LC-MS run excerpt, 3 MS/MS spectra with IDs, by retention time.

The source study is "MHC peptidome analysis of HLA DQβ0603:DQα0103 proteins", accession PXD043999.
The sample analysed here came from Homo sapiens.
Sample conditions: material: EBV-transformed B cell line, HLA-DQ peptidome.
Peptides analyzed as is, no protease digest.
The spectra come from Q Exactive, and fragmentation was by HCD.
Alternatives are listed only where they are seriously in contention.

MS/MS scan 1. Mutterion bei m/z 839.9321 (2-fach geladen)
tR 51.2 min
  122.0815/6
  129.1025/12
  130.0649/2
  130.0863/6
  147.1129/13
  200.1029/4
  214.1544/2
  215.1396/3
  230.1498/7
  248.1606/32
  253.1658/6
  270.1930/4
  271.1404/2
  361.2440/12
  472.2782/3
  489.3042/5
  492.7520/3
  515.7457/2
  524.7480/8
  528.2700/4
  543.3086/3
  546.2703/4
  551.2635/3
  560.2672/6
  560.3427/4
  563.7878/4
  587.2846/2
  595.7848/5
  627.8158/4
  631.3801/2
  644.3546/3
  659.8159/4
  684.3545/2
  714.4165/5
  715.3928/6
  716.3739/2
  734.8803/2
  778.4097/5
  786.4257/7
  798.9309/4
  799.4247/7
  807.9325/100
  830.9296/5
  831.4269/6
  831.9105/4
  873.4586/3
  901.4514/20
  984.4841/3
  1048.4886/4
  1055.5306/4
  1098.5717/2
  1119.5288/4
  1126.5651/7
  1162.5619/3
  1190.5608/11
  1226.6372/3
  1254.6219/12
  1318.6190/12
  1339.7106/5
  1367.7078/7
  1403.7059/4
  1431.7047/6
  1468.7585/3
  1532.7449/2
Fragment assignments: y1 = 147.1129, y2 = 248.1606, y3 = 361.2440, y4 = 489.3042, y5 = 560.3427, y6 = 631.3801, y7 = 778.4097, b2 = 270.1930, b4 = 543.3086, b5 = 644.3546, b6 = 715.3928, b7 = 786.4257, b8 = 901.4514, b9 = 1048.4886, b9^2+ = 524.7480, b10 = 1119.5288, b10^2+ = 560.2672, b11 = 1190.5608, b11^2+ = 595.7848, b12 = 1318.6190, b12^2+ = 659.8159, b13 = 1431.7047, b14 = 1532.7449, y1-18 = 129.1025, y1-17 = 130.0863, y2-18 = 230.1498, y4-17 = 472.2782, y7-64 = 714.4165, b2-17 = 253.1658, b9-64 = 984.4841, b9-18^2+ = 515.7457, b10-64 = 1055.5306, b10-18^2+ = 551.2635, b11-64 = 1126.5651, b12-64 = 1254.6219, b13-64 = 1367.7078, b14-64 = 1468.7585, a8 = 873.4586, a11 = 1162.5619, a13 = 1403.7059, prec-64^2+ = 807.9325, prec-18^2+ = 830.9296, prec-17^2+ = 831.4269, int AQ = 200.1029, int IT = 215.1396, int AAQ = 271.1404
Proposed sequence: LRSWTAADM(+15.99)AAQITK
Assignment confidence: confident
Alternative assignments: none found
Cleavages seen: 12 of 14
Residues whose order the peaks leave open: L1-R2, S3-W4

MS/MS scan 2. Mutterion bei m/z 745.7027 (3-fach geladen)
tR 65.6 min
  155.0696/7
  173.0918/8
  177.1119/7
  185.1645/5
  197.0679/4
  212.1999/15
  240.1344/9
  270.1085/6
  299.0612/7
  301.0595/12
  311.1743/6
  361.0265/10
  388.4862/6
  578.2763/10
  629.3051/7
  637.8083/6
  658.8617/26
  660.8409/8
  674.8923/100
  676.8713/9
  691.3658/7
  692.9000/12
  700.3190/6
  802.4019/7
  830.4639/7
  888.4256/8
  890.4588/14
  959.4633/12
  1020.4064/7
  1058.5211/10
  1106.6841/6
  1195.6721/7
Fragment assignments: y5 = 578.2763, y6 = 691.3658, y8 = 890.4588, b7 = 888.4256, b8 = 959.4633, b11^2+ = 637.8083, y3-17^2+ = 173.0918, y7-17 = 802.4019
Proposed sequence: EDLRSWTAVDTAAQISEQKS
Assignment confidence: probable
Alternative assignments: none found
Cleavages seen: 6 of 19
Protein match: HLA class I histocompatibility antigen, alpha chain E (HLA-E, P13747)
Residues whose order the peaks leave open: E1-T7, V9-T11, A13-Q14, S16-S20

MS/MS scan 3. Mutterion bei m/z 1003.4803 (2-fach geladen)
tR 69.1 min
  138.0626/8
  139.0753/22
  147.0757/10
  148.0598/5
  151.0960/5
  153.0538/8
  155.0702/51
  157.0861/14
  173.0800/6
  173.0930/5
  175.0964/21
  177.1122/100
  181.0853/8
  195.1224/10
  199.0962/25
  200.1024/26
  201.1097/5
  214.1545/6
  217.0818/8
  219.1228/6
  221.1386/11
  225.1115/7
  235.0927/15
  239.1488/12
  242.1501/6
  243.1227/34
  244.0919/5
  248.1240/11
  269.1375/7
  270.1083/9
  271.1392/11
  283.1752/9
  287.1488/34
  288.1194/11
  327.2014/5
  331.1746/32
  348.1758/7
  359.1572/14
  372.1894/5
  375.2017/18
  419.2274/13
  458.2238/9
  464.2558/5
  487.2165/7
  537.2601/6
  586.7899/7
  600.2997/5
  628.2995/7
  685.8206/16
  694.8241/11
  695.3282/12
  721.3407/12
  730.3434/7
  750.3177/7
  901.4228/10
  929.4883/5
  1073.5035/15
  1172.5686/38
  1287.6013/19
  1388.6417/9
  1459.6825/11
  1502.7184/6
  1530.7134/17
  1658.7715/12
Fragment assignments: y1 = 148.0598, y2 = 235.0927, y3 = 348.1758, b2 = 244.0919, b5 = 628.2995, b7 = 901.4228, b9 = 1073.5035, b9^2+ = 537.2601, b10 = 1172.5686, b10^2+ = 586.7899, b11 = 1287.6013, b12 = 1388.6417, b12^2+ = 694.8241, b13 = 1459.6825, b13^2+ = 730.3434, b14 = 1530.7134, b15 = 1658.7715, y2-18 = 217.0818, y4-18 = 458.2238, y6-18 = 600.2997, b12-18^2+ = 685.8206, b13-18^2+ = 721.3407, a14 = 1502.7184, int DTA-18 = 270.1083, int AAQ = 271.1392, int DTA = 288.1194, int DTAA = 359.1572, int TAAQ = 372.1894, b12^2+ 13C = 695.3282
Proposed sequence: NEDLRSWTAVDTAAQISE
Assignment confidence: confident
Alternative assignments: none found
Cleavages seen: 12 of 17
Protein match: HLA class I histocompatibility antigen, alpha chain E (HLA-E, P13747)
Residues whose order the peaks leave open: N1-E2, D3-R5, S6-W7, T8-A9